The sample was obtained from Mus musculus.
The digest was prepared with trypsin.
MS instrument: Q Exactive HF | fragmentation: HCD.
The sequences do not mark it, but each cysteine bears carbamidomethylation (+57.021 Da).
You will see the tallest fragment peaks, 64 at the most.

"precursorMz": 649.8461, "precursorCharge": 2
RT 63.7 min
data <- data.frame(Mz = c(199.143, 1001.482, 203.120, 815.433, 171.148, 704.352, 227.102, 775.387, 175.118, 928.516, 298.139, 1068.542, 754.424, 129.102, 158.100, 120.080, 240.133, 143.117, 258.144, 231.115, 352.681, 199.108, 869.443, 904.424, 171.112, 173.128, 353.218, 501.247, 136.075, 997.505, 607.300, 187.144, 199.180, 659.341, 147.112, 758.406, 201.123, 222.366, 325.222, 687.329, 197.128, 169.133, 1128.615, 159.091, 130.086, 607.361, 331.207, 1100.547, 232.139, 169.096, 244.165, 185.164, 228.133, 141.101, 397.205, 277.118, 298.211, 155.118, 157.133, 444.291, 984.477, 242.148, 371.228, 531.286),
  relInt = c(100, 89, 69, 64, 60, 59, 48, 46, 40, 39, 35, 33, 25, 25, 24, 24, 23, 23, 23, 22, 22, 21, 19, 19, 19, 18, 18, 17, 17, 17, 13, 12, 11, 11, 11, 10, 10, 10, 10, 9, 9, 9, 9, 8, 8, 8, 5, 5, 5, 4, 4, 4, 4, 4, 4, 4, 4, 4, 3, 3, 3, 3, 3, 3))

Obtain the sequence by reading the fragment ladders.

From precursor m/z 649.8461 and charge 2+, the neutral mass comes to 1297.678 Da.

The y series is read from the C-terminus and starts from water plus a proton (19.018):
y1 175.118: +156.100 = R
y(n) 607.300: +432.182 = an open gap
y(n) 704.352: +97.052 = P
y(n) 775.387: +71.035 = A
y(n) 904.424: +129.037 = E
y(n) 1001.482: +97.058 = P
y(n) 1100.547: +99.065 = V
Mass difference, last y ion to MH+: 198.14 = possibly V + V

b ions in order from the N-terminus, measured from a proton (1.007):
b2 199.143: +198.136 = possibly V + V
b3 298.211: +99.068 = V

Result: <198.136>VPEAP<432.182>R, incomplete where a mass is shown.

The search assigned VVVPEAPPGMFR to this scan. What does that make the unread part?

198.136: VV, 198.137 by calculation
432.182: PGMF, 432.183 by calculation
The whole peptide comes to 1297.685 Da, against 1297.678 measured.

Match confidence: very high
Peaks accounted for:
| m/z | ion |
|---|---|
| 120.080 | F immonium |
| 171.148 | a2 |
| 175.118 | y1 |
| 199.143 | b2 |
| 298.139 | PEA internal |
| 298.211 | b3 |
| 352.681 | y6++ |
| 397.205 | VPEA internal |
| 501.247 | y9++ |
| 607.300 | y5 |
| 687.329 | y6-NH3 |
| 704.352 | y6 |
| 775.387 | y7 |
| 904.424 | y8 |
| 1001.482 | y9 |
| 1100.547 | y10 |
Likely co-fragmented peptide: GLSIIGVQQIDR, charge 2, m/z 649.87; its peaks: b2 171.112, b3 258.144, b4 371.228, y4 531.286, y5 659.341, y7 815.433, y8 928.516